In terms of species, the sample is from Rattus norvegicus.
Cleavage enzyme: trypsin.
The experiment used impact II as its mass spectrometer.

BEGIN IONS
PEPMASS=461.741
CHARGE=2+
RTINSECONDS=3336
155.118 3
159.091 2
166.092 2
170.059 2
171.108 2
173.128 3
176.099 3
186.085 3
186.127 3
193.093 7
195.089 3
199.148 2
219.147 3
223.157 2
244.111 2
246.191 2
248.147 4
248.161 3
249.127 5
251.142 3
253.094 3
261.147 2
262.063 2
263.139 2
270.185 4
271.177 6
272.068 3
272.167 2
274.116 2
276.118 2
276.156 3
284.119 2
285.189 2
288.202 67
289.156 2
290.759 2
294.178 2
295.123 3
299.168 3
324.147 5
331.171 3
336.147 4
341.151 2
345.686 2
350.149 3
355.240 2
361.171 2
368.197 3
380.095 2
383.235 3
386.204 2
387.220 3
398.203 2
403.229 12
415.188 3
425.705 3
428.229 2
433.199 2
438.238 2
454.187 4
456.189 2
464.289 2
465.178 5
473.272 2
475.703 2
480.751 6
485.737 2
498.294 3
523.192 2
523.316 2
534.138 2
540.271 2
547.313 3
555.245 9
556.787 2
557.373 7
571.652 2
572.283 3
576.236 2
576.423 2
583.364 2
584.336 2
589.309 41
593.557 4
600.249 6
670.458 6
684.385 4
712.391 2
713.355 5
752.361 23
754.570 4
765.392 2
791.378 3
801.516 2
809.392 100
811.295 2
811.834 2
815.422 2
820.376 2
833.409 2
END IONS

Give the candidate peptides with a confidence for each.
1. LGYWDIR (0.99)

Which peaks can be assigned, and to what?
159.091 [imm(W)], 271.177 [y2-17], 288.202 [y2], 350.149 [int YW], 386.204 [y3-17], 403.229 [y3], 465.178 [int YWD], 572.283 [y4-17], 589.309 [y4], 791.378 [y6-18], 809.392 [y6]